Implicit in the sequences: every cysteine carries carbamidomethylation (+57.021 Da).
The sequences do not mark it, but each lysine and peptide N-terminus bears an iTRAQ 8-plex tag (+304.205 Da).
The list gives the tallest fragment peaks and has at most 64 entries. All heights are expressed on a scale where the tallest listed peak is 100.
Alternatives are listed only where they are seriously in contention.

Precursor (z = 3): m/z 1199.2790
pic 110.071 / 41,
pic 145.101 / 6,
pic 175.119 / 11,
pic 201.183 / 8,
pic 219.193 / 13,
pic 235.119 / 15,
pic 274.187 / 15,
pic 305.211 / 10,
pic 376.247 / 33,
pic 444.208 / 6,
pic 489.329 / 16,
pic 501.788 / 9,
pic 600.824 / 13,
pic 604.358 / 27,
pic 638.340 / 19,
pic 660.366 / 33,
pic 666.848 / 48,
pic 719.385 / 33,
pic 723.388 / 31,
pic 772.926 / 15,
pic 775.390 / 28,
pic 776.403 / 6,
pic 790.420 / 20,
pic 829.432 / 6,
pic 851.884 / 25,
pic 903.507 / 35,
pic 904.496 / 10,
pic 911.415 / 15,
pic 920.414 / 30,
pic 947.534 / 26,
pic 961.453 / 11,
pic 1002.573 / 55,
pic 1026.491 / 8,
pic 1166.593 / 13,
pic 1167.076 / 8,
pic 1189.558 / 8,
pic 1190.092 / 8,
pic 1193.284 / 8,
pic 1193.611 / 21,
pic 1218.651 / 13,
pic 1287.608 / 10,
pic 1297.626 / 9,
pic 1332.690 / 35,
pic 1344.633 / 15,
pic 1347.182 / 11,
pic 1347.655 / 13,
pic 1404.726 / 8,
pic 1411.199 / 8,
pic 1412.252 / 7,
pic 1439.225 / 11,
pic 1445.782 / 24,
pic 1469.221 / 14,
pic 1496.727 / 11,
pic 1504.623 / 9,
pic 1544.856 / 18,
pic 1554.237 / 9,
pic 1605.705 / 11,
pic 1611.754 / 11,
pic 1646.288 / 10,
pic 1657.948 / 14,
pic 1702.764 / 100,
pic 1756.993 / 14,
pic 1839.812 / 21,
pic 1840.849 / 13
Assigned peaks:
- y_16, 1702.764
- b_7, 1002.573
- immonium H, 110.071
- b_11, 1332.690
- b_6, 903.507
- b_1, 376.247
- b_4, 719.385
- y_6, 660.366
- y_17²⁺, 920.414
- y_7, 775.390
- b_3, 604.358
- b_16²⁺, 947.534
- y_16²⁺, 851.884
- b_12, 1445.782
- prec-NH3³⁺, 1193.611
- y_17, 1839.812
- b_5, 790.420
- b_13, 1544.856
- b_2, 489.329
- y_2, 274.187
- y_13, 1344.633
- y_17-H2O²⁺, 911.415
- int HP, 235.119
- b_14, 1657.948
- b_15, 1756.993
- b_9, 1218.651
- y_9, 961.453
- y_29²⁺, 1496.727
- y_28²⁺, 1439.225
- y_1, 175.119
- y_15, 1605.705
- y_12, 1287.608
- intact tag, 305.211
- y_30²⁺, 1554.237
- y_25²⁺, 1297.626
- y_19²⁺, 1026.491
- prec-H2O³⁺, 1193.284
- b_25²⁺, 1411.199
Sequences that fit:
  ALDDALVSEGGIVLVHPTCGPTQADDISGEVR (0.99)
Mods: only the fixed ones; Formula: C146[13C]7H251N42[15N]O54S; Calculated monoisotopic mass: 3594.8142 Da; Intensity explained: 72%; Backbone bonds with an ion: 22 of 31; Neutral mass: 3594.815 Da; Residues the ladder does not order: S8-E9, T18-C19, P21-Q23, A24-D25, I27-E30

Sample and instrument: Sample: Phaeodactylum tricornutum. Sample conditions: material: cells. Protein digestion was performed with trypsin. Source instrument: LTQ Orbitrap Velos.